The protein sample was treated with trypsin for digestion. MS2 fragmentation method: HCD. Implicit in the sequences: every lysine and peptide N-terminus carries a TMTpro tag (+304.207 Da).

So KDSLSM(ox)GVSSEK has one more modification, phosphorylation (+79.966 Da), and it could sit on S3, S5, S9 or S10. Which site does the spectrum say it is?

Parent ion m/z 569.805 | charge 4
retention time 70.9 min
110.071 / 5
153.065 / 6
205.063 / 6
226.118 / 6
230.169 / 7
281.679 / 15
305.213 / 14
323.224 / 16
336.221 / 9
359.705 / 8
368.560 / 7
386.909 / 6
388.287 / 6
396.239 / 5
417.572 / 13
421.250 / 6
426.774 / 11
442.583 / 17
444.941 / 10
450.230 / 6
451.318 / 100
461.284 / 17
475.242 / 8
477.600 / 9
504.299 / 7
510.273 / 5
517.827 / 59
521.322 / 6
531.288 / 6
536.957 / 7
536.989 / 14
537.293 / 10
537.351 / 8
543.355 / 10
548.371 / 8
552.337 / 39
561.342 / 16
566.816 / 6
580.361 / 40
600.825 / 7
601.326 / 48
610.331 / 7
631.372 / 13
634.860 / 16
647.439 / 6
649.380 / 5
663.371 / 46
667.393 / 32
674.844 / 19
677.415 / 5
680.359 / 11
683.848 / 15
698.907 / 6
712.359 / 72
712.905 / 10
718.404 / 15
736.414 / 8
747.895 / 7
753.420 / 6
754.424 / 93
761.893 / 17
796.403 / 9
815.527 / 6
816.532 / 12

The modification is assigned to S3: KDS(ph)LSM(ox)GVSSEK. When tested against b3 2+ at 510.273 and b4 2+ at 566.816, the placement at S3 holds and the placement at S5 does not. Take b7 2+ at 712.359, y4 at 754.424 and b8 2+ at 761.893: this evidence fits S3 and not S9. The evidence from y3 at 667.393, b7 2+ at 712.359 and y4 at 754.424 fits S3 and not S10.

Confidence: 99%
Annotation:
int. M(ox)G	205.063
y2-H2O 2+	281.679
intact tag	305.213
b2 2+	426.774
y1	451.318
b3-H3PO4 2+	461.284
b3 2+	510.273
b4-H3PO4 2+	517.827
b5-H3PO4 2+	561.342
b4 2+	566.816
y2	580.361
b5-H2O 2+	601.326
b5 2+	610.331
b6-H3PO4 2+	634.860
y3-H2O	649.380
b7-H3PO4 2+	663.371
y3	667.393
b6-H2O 2+	674.844
b6 2+	683.848
b7 2+	712.359
b8-H3PO4 2+	712.905
y4-H2O	736.414
y4	754.424
b8 2+	761.893
b9-H2O 2+	796.403